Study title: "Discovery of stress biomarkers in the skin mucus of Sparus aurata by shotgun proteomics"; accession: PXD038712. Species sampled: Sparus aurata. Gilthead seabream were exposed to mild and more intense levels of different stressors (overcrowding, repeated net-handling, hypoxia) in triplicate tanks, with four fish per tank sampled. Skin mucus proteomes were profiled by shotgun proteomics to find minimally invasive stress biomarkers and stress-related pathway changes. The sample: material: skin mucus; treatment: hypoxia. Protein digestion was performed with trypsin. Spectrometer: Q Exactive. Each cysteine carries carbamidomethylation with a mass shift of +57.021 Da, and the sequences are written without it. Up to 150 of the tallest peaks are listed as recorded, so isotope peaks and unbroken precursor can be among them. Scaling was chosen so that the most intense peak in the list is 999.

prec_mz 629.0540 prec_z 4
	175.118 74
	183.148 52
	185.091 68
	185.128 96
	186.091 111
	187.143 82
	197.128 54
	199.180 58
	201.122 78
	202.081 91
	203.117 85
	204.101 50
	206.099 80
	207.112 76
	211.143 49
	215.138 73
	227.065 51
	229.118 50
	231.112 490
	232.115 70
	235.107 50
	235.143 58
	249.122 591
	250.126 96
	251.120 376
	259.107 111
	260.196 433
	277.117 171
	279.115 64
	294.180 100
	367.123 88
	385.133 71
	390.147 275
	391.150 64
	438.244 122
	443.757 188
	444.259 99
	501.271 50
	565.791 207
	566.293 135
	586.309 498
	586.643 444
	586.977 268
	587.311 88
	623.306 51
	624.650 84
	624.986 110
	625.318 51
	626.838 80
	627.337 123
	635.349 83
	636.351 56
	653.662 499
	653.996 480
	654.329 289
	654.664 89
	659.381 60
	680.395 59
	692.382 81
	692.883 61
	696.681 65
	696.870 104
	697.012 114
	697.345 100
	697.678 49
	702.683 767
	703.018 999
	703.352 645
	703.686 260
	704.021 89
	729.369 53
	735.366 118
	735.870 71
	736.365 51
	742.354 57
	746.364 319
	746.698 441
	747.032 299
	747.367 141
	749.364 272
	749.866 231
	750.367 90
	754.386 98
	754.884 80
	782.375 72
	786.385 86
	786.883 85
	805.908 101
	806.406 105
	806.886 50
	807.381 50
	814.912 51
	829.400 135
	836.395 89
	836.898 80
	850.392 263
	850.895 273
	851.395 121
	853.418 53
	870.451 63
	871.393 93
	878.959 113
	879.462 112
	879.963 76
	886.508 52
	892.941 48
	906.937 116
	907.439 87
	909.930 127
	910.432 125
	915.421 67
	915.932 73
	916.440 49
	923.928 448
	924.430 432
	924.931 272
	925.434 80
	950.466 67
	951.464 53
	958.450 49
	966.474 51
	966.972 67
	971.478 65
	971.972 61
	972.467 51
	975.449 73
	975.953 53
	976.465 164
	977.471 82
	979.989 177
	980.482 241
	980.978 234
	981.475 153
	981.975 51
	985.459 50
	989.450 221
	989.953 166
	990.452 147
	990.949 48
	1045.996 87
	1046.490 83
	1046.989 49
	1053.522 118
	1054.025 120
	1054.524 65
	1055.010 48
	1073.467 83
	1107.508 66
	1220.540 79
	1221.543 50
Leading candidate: EFMFSDLRELDEDNIRNELK (prob. 99%)
Molecular formula: C108H169N29O38S
Calculated mass: 2512.1904 Da
Error: -1.4 ppm
Explained intensity: 53%
Cleavages seen: 11 of 19
Organism: Sparus aurata
Observed mass: 2512.187 Da
Order not shown by the fragments: E1-F2, L7-L10, N14-I15, R16-E18, L19-K20
Fragment assignments: 201.122 int(DL-CO) | 207.112 int(FS-CO) | 229.118 int(DL) | 235.107 int(FS) | 249.122 a2 | 250.126 a2 isotope | 251.120 int(FM-CO) | 259.107 b2-H2O | 260.196 y2 | 277.117 b2 | 279.115 int(FM) | 390.147 b3-H2O | 391.150 b3-H2O isotope | 443.757 y7^2 | 444.259 y7^2 isotope | 501.271 y8^2 | 565.791 y9^2 | 566.293 y9^2 isotope | 586.309 y14^3 | 586.643 y14^3 isotope | 586.977 y14^3 2nd isotope | 587.311 y14^3 3rd isotope | 623.306 y10^2 | 624.650 y15^3 | 624.986 y15^3 isotope | 625.318 y15^3 2nd isotope | 653.662 y16^3 | 653.996 y16^3 isotope | 654.329 y16^3 2nd isotope | 654.664 y16^3 3rd isotope | 659.381 y5 | 702.683 y17^3 | 703.018 y17^3 isotope | 703.352 y17^3 2nd isotope | 703.686 y17^3 3rd isotope | 735.366 y12-H2O^2 | 735.870 y12-H2O^2 isotope | 736.365 y12-H2O^2 2nd isotope | 746.364 y18^3 | 746.698 y18^3 isotope | 747.032 y18^3 2nd isotope | 747.367 y18^3 3rd isotope | 870.451 y14-NH3^2 | 878.959 y14^2 | 879.462 y14^2 isotope | 879.963 y14^2 2nd isotope | 886.508 y7 | 971.478 y16-NH3^2 | 971.972 y16-NH3^2 isotope | 972.467 y16-NH3^2 2nd isotope | 979.989 y16^2 | 1053.522 y17^2 | 1054.025 y17^2 isotope | 1054.524 y17^2 2nd isotope